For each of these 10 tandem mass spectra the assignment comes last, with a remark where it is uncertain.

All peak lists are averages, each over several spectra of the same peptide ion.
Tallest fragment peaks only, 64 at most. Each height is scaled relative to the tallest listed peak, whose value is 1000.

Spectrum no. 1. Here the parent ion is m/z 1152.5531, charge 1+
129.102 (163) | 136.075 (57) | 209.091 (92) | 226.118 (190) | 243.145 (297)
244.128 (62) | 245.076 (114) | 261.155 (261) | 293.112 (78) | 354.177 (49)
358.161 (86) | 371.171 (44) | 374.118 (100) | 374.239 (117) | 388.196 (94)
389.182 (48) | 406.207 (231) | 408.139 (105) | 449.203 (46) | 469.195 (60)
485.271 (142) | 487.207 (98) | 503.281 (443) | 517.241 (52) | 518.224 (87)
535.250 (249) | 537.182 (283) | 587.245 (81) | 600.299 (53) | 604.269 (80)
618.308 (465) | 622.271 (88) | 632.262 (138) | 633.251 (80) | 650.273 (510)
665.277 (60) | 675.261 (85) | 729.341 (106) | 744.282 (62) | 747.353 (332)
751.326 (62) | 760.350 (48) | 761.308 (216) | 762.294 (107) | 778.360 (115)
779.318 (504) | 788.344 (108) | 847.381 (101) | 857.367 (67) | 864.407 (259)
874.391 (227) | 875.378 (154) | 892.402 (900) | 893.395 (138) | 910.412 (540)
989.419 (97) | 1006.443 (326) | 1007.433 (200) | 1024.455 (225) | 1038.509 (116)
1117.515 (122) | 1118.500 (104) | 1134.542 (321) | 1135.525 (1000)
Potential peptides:
* NKYEDEINK: 99%
Fragment ions:
261.155 y2
374.239 y3
503.281 y4
618.308 y5
747.353 y6
910.412 y7
1038.509 y8
243.145 b2
406.207 b3
535.250 b4
650.273 b5
779.318 b6
892.402 b7
1006.443 b8
129.102 y1-18
485.271 y4-18
600.299 y5-18
729.341 y6-18
893.395 y7-17
517.241 b4-18
518.224 b4-17
632.262 b5-18
633.251 b5-17
761.308 b6-18
762.294 b6-17
874.391 b7-18
875.378 b7-17
989.419 b8-17
751.326 a6
864.407 a7
1134.542 precursor-18
1135.525 precursor-17
245.076 int. ED
293.112 int. YE
358.161 int. DEI
374.118 int. EDE
408.139 int. YED
487.207 int. EDEI
537.182 int. YEDE
136.075 immonium Y
1007.433 b8 iso1

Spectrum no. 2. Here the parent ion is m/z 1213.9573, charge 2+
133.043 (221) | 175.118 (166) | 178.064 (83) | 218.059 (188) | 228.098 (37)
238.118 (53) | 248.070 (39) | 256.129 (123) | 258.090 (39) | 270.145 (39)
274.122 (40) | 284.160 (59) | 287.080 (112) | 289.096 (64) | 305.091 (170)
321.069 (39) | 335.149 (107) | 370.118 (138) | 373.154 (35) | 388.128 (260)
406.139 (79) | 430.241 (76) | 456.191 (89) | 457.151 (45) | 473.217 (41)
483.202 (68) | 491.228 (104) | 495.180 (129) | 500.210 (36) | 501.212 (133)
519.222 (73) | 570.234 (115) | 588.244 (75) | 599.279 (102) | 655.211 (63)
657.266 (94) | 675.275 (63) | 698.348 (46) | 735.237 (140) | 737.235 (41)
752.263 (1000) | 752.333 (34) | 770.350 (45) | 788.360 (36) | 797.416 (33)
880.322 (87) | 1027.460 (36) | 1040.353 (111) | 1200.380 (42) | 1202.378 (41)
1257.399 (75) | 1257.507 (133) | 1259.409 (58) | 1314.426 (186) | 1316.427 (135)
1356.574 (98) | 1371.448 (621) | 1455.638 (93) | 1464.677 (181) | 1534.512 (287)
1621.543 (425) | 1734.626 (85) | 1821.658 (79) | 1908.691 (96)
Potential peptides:
* C[Carbamidomethyl]GSTLSSLSYGGGC[Carbamidomethyl]C[Carbamidomethyl]QPC[Carbamidomethyl]C[Carbamidomethyl]C[Carbamidomethyl]R: 99%
Fragment ions:
175.118 y1
335.149 y2
495.180 y3
655.211 y4
752.263 y5
880.322 y6
1040.353 y7
1200.380 y8
1257.399 y9
1314.426 y10
1371.448 y11
1534.512 y12
1621.543 y13
1734.626 y14
1821.658 y15
1908.691 y16
218.059 b2
305.091 b3
406.139 b4
519.222 b5
735.237 y5-17
287.080 b3-18
388.128 b4-18
501.212 b5-18
588.244 b6-18
675.275 b7-18
788.360 b8-18
133.043 a1
491.228 a5
258.090 int. PC[Carbamidomethyl]
289.096 int. C[Carbamidomethyl]Q
321.069 int. C[Carbamidomethyl]C[Carbamidomethyl]

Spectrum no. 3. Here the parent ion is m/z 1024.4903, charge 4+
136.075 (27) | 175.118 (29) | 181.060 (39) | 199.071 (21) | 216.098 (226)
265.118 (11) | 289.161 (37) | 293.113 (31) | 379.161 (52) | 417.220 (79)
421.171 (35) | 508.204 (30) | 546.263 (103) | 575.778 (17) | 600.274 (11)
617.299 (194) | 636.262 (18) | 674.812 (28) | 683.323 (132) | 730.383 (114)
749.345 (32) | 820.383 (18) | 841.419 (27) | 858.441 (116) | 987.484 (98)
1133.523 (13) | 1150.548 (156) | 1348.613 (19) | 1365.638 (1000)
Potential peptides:
* GSSGGEVTVEMNAAPGTDLTKLLNDMRAQYEELAEQNR: 60%
Fragment ions:
175.118 y1
289.161 y2
417.220 y3
546.263 y4
617.299 y5
730.383 y6
600.274 y5-17
841.419 y7-18
1133.523 y9-18
1365.638 precursor^3
421.171 int. QYE
136.075 immonium Y

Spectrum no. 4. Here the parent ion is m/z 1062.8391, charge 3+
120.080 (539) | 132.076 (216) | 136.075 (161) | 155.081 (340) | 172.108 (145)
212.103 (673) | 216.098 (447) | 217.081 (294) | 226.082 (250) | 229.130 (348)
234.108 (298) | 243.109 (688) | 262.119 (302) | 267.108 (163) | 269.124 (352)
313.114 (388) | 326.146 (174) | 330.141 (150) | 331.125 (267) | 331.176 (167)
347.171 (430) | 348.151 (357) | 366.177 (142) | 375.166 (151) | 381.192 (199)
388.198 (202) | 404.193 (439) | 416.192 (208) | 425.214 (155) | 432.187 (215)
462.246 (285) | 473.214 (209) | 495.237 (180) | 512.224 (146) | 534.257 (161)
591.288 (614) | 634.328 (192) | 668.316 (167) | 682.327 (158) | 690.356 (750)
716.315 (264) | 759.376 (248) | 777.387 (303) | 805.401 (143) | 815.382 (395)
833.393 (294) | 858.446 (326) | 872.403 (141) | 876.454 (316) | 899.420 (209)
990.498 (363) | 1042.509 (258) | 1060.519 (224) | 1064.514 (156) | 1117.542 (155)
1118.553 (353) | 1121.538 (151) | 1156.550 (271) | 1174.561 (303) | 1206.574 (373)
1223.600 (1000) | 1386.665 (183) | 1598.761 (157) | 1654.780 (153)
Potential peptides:
* FGGFGGPGGVGGLGGPGGFGPGGYPGGIHEVSVNQS: 90%
Fragment ions:
234.108 y2
348.151 y3
534.257 y5
899.420 y8
1223.600 y12
1386.665 y13
1654.780 y17
262.119 b3
833.393 b10
1060.519 b13
1117.542 b14
1174.561 b15
216.098 y2-18
217.081 y2-17
330.141 y3-18
331.125 y3-17
1206.574 y12-17
716.315 b9-18
815.382 b10-18
872.403 b11-18
1042.509 b13-18
1156.550 b15-18
805.401 a10
212.103 int. GGP
269.124 int. GGPG
366.177 int. HEV
375.166 int. PGGY
416.192 int. PGGFG
425.214 int. PGGVGG
462.246 int. PGGIH
591.288 int. PGGIHE
120.080 immonium F
136.075 immonium Y

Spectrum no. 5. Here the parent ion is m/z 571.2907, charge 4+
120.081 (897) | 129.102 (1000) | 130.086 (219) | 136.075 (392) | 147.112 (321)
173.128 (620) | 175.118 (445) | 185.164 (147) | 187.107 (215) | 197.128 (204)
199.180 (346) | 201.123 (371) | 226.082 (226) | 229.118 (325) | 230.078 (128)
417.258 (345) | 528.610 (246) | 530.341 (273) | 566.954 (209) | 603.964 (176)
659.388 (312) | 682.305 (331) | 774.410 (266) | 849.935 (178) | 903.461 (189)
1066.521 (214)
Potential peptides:
* QDVVEDFKVRYEDEINKR: 90%
Fragment ions:
175.118 y1
417.258 y3
530.341 y4
659.388 y5
774.410 y6
903.461 y7
1066.521 y8
226.082 b2-18
201.123 int. VE-28
229.118 int. VE
120.081 immonium F
136.075 immonium Y

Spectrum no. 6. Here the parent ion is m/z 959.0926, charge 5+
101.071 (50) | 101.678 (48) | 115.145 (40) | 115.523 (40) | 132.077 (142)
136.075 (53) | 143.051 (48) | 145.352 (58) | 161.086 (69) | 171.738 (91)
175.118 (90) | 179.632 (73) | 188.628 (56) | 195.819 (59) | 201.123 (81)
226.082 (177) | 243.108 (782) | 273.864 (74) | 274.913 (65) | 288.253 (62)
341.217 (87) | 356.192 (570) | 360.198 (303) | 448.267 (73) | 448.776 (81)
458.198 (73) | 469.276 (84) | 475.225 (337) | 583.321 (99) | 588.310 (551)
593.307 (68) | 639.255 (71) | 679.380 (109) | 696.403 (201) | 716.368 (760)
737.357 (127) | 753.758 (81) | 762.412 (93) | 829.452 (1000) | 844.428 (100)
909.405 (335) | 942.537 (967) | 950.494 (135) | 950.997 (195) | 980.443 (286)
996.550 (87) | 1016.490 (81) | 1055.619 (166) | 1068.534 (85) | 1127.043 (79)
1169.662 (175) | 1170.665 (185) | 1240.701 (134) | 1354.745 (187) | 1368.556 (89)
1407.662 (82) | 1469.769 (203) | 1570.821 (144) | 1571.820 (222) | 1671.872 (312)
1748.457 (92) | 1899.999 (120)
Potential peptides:
* SHQGEPRDYSKYYKTIDDLKNQILNLTTDNANILLQIDNAR: 90%
Fragment ions:
175.118 y1
360.198 y3
475.225 y4
588.310 y5
716.368 y6
829.452 y7
942.537 y8
1055.619 y9
1169.662 y10
1240.701 y11
1354.745 y12
1469.769 y13
1570.821 y14
1671.872 y15
458.198 y4-17
243.108 int. NQ
341.217 int. ILN
356.192 int. NQI
469.276 int. NQIL
583.321 int. KYYK
101.071 immonium Q
136.075 immonium Y
1170.665 y10 iso1
1571.820 y14 iso1

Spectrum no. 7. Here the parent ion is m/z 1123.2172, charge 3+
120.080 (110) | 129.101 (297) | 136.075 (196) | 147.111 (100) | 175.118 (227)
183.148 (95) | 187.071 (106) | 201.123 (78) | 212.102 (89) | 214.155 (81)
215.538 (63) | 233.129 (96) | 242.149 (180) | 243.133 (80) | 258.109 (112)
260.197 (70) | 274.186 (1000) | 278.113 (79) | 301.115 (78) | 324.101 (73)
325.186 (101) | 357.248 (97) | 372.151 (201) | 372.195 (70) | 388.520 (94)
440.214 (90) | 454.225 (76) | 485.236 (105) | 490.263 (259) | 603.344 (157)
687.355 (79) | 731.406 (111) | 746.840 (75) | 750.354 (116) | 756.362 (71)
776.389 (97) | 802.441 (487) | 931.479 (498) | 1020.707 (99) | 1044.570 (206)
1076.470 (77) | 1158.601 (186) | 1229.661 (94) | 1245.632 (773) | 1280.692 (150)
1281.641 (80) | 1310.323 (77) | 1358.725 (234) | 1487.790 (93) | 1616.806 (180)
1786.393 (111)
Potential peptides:
* DTKNRYC[Carbamidomethyl]GQLQM[Oxidation]IQEQISNLEAQITDVR: 90%
Fragment ions:
175.118 y1
274.186 y2
490.263 y4
603.344 y5
731.406 y6
802.441 y7
931.479 y8
1044.570 y9
1158.601 y10
1245.632 y11
1358.725 y12
372.195 y3-17
201.123 int. IS
214.155 int. QL-28
242.149 int. QL
243.133 int. LE
258.109 int. QE
324.101 int. YC[Carbamidomethyl]
136.075 immonium Y

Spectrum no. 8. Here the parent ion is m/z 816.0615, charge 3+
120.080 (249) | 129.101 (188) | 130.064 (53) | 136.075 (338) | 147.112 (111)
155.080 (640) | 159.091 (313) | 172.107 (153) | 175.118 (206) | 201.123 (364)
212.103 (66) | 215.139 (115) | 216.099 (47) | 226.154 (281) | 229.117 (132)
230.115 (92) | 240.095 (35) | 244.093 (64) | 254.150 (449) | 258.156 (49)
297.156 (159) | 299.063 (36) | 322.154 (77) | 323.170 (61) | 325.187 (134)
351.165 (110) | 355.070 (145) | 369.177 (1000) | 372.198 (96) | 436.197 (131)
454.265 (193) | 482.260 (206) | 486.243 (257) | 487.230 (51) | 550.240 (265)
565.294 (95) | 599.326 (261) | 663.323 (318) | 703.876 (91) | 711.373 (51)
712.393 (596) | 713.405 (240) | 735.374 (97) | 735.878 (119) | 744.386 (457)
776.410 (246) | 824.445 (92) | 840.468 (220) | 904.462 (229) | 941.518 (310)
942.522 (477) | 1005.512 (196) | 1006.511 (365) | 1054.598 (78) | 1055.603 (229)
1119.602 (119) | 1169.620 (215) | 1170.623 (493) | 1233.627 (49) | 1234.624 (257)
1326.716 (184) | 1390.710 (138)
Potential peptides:
* DVNVEM[Oxidation]NAAPGVDLTQLLNNM[Oxidation]R: 90%
Fragment ions:
175.118 y1
322.154 y2
436.197 y3
550.240 y4
663.323 y5
776.410 y6
904.462 y7
1005.512 y8
1233.627 y10
258.156 y2-64
372.198 y3-64
486.243 y4-64
599.326 y5-64
840.468 y7-64
941.518 y8-64
1054.598 y9-64
1169.620 y10-64
735.374 y13-17^2
735.878 y13-17^2 iso1

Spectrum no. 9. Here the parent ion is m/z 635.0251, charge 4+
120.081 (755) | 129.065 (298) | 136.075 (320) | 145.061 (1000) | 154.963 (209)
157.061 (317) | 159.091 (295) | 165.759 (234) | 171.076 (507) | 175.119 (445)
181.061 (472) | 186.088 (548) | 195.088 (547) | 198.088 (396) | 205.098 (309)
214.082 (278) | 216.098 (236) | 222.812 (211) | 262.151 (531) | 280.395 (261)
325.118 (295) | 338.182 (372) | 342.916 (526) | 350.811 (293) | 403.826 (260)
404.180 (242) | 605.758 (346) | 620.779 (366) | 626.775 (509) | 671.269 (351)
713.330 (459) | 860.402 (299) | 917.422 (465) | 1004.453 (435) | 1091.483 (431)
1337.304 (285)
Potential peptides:
* SGQSSGFGQHGSGSGQSSGFGQHESR: 90%
Fragment ions:
175.119 y1
262.151 y2
713.330 y6
860.402 y7
917.422 y8
1004.453 y9
1091.483 y10
145.061 b2
120.081 immonium F

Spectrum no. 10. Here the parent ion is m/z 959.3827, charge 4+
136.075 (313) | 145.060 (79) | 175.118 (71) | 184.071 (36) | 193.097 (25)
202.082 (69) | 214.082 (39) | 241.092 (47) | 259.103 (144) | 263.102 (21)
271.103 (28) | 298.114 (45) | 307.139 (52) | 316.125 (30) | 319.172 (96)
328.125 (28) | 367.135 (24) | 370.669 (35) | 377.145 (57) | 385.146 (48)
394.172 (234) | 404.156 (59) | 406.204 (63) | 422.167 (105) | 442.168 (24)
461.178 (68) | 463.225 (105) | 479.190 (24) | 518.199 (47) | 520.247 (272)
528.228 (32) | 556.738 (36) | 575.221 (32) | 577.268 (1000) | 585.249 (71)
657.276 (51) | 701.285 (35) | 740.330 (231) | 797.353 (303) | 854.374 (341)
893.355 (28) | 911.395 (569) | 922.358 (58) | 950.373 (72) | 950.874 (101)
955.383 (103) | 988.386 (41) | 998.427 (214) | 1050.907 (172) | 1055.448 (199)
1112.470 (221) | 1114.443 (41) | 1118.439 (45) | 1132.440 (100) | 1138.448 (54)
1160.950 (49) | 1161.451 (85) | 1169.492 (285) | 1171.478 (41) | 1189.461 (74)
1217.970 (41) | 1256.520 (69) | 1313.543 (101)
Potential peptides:
* SGGGYGGGSGGGHSGGSGGGHSGGSGGNYGGGSGSGGGSGGGYGGGSGSR: 99%
Fragment ions:
175.118 y1
319.172 y3
406.204 y4
463.225 y5
520.247 y6
577.268 y7
740.330 y8
370.669 y8^2
797.353 y9
854.374 y10
911.395 y11
998.427 y12
1055.448 y13
528.228 y13^2
1112.470 y14
556.738 y14^2
1169.492 y15
585.249 y15^2
1256.520 y16
1313.543 y17
657.276 y17^2
1138.448 y45^3
145.060 b2
202.082 b3
259.103 b4
422.167 b5
479.190 b6
988.386 b13
1132.440 b15
1189.461 b16
893.355 b24^2
1050.907 b28^2
1160.950 b30^2
1217.970 b32^2
184.071 b3-18
241.092 b4-18
404.156 b5-18
461.178 b6-18
518.199 b7-18
575.221 b8-18
394.172 a5
1161.451 a16
316.125 int. SGGN
136.075 immonium Y

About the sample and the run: Material from Homo sapiens was analysed. For these spectra the fragmentation method was HCD.